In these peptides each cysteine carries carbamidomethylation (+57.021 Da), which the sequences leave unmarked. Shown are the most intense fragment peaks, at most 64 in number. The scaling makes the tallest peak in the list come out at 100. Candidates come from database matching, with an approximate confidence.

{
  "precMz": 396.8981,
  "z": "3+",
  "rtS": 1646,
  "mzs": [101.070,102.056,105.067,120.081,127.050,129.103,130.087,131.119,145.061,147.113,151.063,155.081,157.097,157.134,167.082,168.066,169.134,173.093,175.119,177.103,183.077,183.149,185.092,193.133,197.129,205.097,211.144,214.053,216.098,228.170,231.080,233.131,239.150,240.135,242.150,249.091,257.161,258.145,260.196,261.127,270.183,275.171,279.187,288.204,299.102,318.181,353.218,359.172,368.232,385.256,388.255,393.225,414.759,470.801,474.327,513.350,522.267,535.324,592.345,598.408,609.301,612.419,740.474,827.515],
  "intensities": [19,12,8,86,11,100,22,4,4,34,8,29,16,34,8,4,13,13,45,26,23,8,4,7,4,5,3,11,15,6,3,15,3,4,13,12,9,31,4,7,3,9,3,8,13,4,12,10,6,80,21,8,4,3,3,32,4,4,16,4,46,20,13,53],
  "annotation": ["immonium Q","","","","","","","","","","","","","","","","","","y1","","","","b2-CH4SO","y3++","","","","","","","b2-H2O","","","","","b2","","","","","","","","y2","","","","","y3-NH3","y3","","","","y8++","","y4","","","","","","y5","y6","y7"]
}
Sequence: TM(ox)ISQVKPIR
Probability correct: 0.99
Next best: -
Formula: C51H93N15O15S | Calculated monoisotopic mass: 1187.6696 Da | Mass error: +2.4 ppm | Share of listed intensity explained: 29% | Protein match: Thioredoxin domain-containing protein (TPE_2389, S6A1R6) | Protein positions: 183-192 | Precursor neutral mass: 1187.672 Da | Order not shown by the fragments: T1-M2

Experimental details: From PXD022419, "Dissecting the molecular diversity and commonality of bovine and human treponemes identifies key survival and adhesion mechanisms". The sample: organism: Treponema pedis; material: cell pellet. The peptides come from proteins digested with trypsin. The data come from Q Exactive.